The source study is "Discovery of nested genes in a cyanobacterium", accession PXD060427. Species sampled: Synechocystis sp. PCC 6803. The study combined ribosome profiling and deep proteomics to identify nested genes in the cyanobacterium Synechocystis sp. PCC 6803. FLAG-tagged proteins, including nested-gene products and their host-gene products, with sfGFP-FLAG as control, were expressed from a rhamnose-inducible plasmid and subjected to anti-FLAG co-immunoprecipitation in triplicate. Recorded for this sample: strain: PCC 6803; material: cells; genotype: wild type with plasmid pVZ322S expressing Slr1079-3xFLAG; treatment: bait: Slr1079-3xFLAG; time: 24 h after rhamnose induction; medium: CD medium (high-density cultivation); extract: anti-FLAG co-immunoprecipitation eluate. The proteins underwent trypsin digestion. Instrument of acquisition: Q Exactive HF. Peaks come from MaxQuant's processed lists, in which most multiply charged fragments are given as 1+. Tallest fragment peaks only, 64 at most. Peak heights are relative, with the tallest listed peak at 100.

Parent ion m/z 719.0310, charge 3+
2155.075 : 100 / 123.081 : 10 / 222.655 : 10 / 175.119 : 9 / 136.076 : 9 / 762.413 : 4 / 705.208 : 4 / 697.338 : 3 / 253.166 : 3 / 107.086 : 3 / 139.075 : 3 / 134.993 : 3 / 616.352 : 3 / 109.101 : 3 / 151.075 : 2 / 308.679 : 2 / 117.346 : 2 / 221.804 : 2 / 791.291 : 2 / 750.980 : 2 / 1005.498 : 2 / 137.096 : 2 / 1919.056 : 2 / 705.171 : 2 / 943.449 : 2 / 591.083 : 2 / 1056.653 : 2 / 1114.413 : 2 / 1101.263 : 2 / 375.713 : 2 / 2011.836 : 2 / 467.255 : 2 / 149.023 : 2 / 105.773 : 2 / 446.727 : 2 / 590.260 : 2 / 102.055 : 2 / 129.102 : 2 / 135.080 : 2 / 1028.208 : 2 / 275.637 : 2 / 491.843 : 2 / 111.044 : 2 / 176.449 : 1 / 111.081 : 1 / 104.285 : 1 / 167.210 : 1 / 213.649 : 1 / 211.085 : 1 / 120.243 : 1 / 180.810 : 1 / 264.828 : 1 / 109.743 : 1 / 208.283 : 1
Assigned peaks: 175.119 = y1 +R | 222.655 = y3++ +LR | 616.352 = y5 +GD | 308.679 = y5++ | 697.338 = y11++ | 943.449 = y15++ | 762.413 = b6 | 1005.498 = b8 +EN | 253.166 = b2-NH3 | 2155.075 = prec | 102.055 = Imm-E | 136.076 = Imm-Y
Top hit: LRTYIDENYEIEGDLRR
Certainty: very likely
Intensity explained: 64%
Protein: Small ribosomal subunit protein uS13 (rpsM, P73299)
Position in protein: 56-72
Neutral mass: 2154.071 Da